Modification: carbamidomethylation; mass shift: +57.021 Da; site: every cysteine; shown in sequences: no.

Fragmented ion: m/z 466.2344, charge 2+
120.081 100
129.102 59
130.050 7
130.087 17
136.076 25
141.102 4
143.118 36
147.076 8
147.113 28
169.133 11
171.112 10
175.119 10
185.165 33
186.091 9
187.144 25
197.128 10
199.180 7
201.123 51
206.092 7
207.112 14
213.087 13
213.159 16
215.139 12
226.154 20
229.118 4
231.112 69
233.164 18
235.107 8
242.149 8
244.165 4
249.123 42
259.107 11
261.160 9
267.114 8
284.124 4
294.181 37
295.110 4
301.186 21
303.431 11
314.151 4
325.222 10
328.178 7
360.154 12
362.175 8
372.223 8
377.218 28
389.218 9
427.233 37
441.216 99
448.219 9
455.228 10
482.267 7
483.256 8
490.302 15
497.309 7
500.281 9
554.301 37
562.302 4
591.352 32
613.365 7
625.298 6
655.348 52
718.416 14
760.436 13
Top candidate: EFTIM(ox)FK
Est. probability: 99%
PTMs: oxidation on M5 | Formula: C44H66N8O12S | Precursor error: +2.3 ppm | From protein: Spectrin alpha chain, non-erythrocytic 1 (Sptan1, A0A2B4S4N9) | Location: 2369-2375 | Organism: Stylophora pistillata
Peak annotations:
y1 147.113
y2 294.181
y3 441.216
y4 554.301
y5 655.348
y5²⁺ 328.178
y1-H2O 129.102
y1-NH3 130.087
y3-CH4SO 377.218
y4-CH4SO 490.302
y5-CH4SO 591.352
b2-H2O 259.107
b3-H2O 360.154
a2 249.123
TIM(ox) internal 362.175
imm(F) 120.081

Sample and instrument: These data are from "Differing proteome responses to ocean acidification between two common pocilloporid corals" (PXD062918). The sample was obtained from Stylophora pistillata. Tissue lysed in 5% SDS buffer with grinding and sonication, reduced (DTT), alkylated (IAA), ethanol-precipitated, digested with trypsin, C18 SPE desalted; label-free LC-MS/MS on Q Exactive HF (P. damicornis) and Orbitrap Fusion Lumos. Conditions of this sample: material: whole body tissue; treatment: seawater pCO2 ~940 ppm; time: 62 days; medium: seawater at 28 C; method: Q Exactive HF, label-free. Protease used: trypsin. Ion dissociation was performed by HCD.